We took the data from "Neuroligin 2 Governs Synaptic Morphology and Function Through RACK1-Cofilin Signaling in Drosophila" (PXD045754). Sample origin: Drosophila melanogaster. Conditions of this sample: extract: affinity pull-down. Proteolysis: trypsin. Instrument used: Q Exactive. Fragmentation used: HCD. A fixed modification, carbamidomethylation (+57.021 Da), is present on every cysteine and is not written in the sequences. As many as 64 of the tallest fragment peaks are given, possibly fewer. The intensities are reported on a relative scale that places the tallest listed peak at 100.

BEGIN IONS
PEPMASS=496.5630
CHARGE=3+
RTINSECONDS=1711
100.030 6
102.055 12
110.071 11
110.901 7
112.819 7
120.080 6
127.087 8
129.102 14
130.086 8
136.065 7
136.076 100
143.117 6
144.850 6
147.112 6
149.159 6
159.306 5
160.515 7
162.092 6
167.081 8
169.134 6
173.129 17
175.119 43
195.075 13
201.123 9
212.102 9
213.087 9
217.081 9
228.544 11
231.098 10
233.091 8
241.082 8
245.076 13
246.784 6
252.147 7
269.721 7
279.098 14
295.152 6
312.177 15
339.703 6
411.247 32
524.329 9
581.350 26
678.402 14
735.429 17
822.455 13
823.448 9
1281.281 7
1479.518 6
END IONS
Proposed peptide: EEYDESGPGIVHR - secure, 99%
Mods: none
Formula: C63H94N18O24
Mass error: -1.1 ppm
Bonds covered: 8 of 12
Observed mass: 1486.667 Da
Peak assignments:
y1 175.119
y2 312.177
y3 411.247
y4 524.329
y5 581.350
y6 678.402
y6++ 339.703
y7 735.429
y8 822.455
y2-NH3 295.152
b2-H2O 241.082
a1 102.055
a2 231.098
GPG internal 212.102
ES internal 217.081
DE internal 245.076
YD internal 279.098
immonium H 110.071
immonium Y 136.076